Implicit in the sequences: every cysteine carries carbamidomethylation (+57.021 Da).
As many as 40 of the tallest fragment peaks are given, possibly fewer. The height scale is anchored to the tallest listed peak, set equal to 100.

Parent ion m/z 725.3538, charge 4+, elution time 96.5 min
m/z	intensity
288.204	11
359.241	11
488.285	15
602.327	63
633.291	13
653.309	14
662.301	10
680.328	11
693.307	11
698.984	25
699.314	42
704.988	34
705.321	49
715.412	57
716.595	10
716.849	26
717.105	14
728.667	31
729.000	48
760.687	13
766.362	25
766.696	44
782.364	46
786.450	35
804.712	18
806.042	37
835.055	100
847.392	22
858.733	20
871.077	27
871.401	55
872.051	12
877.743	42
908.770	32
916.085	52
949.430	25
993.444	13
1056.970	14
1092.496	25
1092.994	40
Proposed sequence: TGGSSPEVLHRPFGCDAESQALNEAIR
P(correct): 90%
Modified residues: only the fixed ones; Theoretical neutral mass: 2897.3726 Da; Error: +4.6 ppm; Cleavages seen: 9 of 26; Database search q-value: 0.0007; Source protein: Tyrosine-protein kinase ABL2 (Abl2, Q4JIM5); Protein positions: 68-94
Assigned peaks:
288.204	11	y2
359.241	11	y3
488.285	15	y4
602.327	63	y5
633.291	13	b18^3
653.309	14	unknown
662.301	10	b19^3
680.328	11	unknown
693.307	11	unknown
698.984	25	unknown
699.314	42	unknown
704.988	34	b20^3
705.321	49	b20^3 13C
715.412	57	y6
716.595	10	unknown
716.849	26	unknown
717.105	14	unknown
728.667	31	b21^3
729.000	48	b21^3 13C
760.687	13	unknown
766.362	25	b22^3
766.696	44	b22^3 13C
782.364	46	unknown
786.450	35	y7
804.712	18	unknown
806.042	37	unknown
835.055	100	unknown
847.392	22	b24^3
858.733	20	unknown
871.077	27	b25^3
871.401	55	unknown
872.051	12	unknown
877.743	42	unknown
908.770	32	b26^3
916.085	52	unknown
949.430	25	b18^2
993.444	13	unknown
1056.970	14	b20^2
1092.496	25	b21^2
1092.994	40	b21^2 13C

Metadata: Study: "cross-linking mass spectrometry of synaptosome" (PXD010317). This sample is of Mus musculus origin. The sample: run type: fraction series; strain: C57BL/6; material: cerebellum; extract: synaptosome fraction; treatment: DSSO cross-linking; fraction: SCX fraction 18. Digestion enzyme: trypsin. Fragmentation was carried out by CID, with LTQ Orbitrap Elite as the instrument.